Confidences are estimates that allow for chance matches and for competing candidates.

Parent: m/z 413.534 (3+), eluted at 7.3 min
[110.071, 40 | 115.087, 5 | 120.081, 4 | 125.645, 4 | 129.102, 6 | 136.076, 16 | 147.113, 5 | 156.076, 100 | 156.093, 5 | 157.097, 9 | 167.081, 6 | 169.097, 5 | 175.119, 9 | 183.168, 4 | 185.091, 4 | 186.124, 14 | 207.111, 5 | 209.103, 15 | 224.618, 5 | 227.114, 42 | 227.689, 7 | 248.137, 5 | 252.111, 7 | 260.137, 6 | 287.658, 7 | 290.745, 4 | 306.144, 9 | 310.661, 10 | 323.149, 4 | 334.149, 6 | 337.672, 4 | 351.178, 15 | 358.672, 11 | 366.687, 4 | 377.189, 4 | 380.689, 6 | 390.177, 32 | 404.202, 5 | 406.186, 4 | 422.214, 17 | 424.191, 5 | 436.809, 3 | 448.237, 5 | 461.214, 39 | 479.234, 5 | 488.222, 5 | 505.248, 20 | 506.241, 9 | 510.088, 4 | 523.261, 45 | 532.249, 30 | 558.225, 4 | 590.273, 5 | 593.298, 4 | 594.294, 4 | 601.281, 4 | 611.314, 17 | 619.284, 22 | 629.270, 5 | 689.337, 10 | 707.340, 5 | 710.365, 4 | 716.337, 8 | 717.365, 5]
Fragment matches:
mz,ion
156.076,y1
227.114,y2
390.177,y3
461.214,y4
532.249,y5
619.284,y6
716.337,y7
358.672,y7 2+
351.178,b3
422.214,b4
523.261,b5
310.661,b6 2+
707.340,b7
209.103,y2-H2O
334.149,b3-NH3
404.202,b4-H2O
505.248,b5-H2O
689.337,b7-H2O
380.689,b8-H2O 2+
186.124,a2
157.097,PS-CO internal
167.081,PS-H2O internal
185.091,PS internal
252.111,NH internal
306.144,AAY internal
424.191,NHAT internal
110.071,immonium H
136.076,immonium Y
Proposed peptide: VNHATPSAAYAH
Probability correct: 99%
Could also be: none
Formula: C54H79N17O17; Calculated monoisotopic mass: 1237.5840 Da; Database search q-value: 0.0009; Observed mass: 1237.580 Da; Termini: one end was not made by the enzyme; Order not shown by the fragments: V1-H3

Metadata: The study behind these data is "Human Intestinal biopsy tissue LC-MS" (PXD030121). The origin of the sample is Homo sapiens. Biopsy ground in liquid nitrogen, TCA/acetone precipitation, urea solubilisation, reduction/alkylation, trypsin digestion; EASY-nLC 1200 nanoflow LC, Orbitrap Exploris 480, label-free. Recorded for this sample: material: colon biopsy tissue; clinical group: severe ulcerative colitis; treatment: none (no infliximab history). Protease for the digest: trypsin. Spectra from Orbitrap Exploris 480, fragmentation method HCD.